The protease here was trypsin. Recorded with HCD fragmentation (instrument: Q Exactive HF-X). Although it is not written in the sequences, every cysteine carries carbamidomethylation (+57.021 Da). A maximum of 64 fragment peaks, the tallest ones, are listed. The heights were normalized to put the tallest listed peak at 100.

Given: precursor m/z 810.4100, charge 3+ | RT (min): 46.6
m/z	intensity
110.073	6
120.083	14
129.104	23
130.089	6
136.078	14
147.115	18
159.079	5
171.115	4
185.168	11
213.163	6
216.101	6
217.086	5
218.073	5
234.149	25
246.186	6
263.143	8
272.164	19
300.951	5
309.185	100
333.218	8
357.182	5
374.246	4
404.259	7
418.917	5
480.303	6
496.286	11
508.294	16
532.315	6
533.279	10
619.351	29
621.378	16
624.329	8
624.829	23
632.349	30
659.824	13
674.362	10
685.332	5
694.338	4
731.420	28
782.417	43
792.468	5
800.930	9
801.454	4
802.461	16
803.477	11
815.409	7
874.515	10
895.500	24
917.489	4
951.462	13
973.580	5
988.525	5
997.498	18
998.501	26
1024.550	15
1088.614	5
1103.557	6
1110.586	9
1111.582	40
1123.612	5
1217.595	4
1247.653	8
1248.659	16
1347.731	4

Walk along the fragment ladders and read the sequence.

Precursor m/z 810.4100 at 3+ works out to 2428.208 Da neutral mass.

Beginning at water plus a proton (19.018), read the y ions from the C-terminus:
y1 147.115: +128.097 = K
y2 234.149: +87.034 = S
y3 333.218: +99.069 = V
y4 404.259: +71.041 = A
y5 532.315: +128.056 = Q
y6 619.351: +87.036 = S
y7 782.417: +163.066 = Y
y8 895.500: +113.083 = L/I
y9 1024.550: +129.050 = E
y10 1111.582: +87.032 = S
Beyond the last y ion, up to the whole peptide (MH+): 1317.63 = a gap that this step does not resolve

b series read N-terminus first; origin at a proton (1.007):
b? 533.279: +532.272 = a gap that this step does not resolve
b? 632.349: +99.070 = V
b? 731.420: +99.071 = V
b? 802.461: +71.041 = A
b? 917.489: +115.028 = perhaps D
b? 988.525: +71.036 = A
b? 1103.557: +115.032 = D
b? 1217.595: +114.038 = N

Given the precursor mass, the b ion at 1217.595 and the y ion at 1111.582 break bonds that are 101.05 apart: T

That gives <532.272>VVA<115.028>ADNTSELYSQAVSK; these steps do not settle the rest. I and L are not distinguished.

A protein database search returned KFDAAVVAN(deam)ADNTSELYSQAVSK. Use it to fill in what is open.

532.272 = KFDAA (calculated 532.265)
115.028 = N(deam) (calculated 115.027)
Peptide mass: 2428.176 Da (calculated).

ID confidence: firm
Explained peaks:
ion	m/z
Imm-F	120.083
y1-H2O+	129.104
y1-NH3+	130.089
Imm-Y	136.078
y1+	147.115
internal AV	171.115
internal NT	216.101
internal SE	217.086
y2+	234.149
y3+	333.218
internal DAAV	357.182
y4+	404.259
y5+	532.315
b5+	533.279
y6+	619.351
b6+	632.349
b13++	659.824
b14-H2O++	694.338
b7+	731.420
y7+	782.417
b8+	802.461
b16-H2O++	815.409
y8+	895.500
b9+	917.489
b10+	988.525
y9+	1024.550
b11+	1103.557
y10+	1111.582
b12+	1217.595